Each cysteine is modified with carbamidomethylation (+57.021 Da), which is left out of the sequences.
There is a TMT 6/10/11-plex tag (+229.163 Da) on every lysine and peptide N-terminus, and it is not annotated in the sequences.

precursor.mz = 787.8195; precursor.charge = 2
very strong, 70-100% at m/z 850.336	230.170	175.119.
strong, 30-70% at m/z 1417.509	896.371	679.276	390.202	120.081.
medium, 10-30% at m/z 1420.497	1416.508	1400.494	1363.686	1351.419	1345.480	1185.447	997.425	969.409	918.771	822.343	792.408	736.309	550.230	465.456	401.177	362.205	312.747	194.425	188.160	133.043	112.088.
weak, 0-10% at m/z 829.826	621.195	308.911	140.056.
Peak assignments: {"y1": 175.119, "y7": 896.371, "y9": 1185.447, "b1": 390.202, "b2": 550.230, "b3": 679.276, "b4": 736.309, "b5": 850.336, "b6": 997.425, "y3-NH3": 401.177, "a1": 362.205, "a5": 822.343, "a6": 969.409, "imm(R-NH3)": 112.088, "imm(F)": 120.081, "imm(C(cam))": 133.043, "intact tag": 230.170}
Leading candidate: CCEGNFCNER - 99%
Modifications: only the fixed ones | Molecular formula: C58[13C]4H96N19[15N]O22S3 | Calculated mass: 1573.6275 Da | Intensity explained: 73% | Bond coverage: 7 of 9 | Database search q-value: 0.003 | Observed mass: 1573.624 Da | Specificity: one end was not made by the enzyme | Stretches of unproven order: C7-E9

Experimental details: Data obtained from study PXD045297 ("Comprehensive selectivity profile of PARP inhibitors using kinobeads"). The sample was obtained from Homo sapiens. Sample details: material: lysate mix of HEK293, K-562, HepG2 cells and placenta; method: kinobeads pull-down, TMT labelled. Digestion enzyme: trypsin.